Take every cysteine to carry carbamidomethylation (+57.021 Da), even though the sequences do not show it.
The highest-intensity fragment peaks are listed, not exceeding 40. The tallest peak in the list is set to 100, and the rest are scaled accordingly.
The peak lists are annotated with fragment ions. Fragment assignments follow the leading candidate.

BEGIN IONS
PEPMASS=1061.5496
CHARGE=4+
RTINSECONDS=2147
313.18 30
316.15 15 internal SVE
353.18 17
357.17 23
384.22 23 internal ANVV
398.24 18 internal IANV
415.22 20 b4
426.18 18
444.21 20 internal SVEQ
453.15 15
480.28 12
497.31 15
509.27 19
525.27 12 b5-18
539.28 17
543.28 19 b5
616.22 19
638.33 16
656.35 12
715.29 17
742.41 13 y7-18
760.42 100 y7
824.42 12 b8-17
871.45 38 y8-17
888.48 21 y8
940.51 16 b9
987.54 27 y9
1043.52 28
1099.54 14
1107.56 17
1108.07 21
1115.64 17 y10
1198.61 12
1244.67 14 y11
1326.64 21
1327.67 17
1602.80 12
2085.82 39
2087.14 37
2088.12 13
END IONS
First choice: VSVEQIANVVLYSSDYYVKPVASEETQEKVQPNSTLTK (90%)
Elemental formula: C188H300N46O65; Backbone bonds with an ion: 8 of 37; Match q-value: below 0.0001; Protein: S-arrestin (Sag, P20443); Taxon: Mus musculus; Measured neutral mass: 4242.169 Da; Residues the ladder does not order: V1-E4, I6-V9, V10-Q27, P32-K38

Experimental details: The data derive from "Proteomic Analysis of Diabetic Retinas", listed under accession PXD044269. The sample comes from Mus musculus. Recorded for this sample: strain: C57BL/6J; material: retina; extract: global proteome (no glycan enrichment). Protease for the digest: trypsin. Spectrometer: LTQ Orbitrap Velos.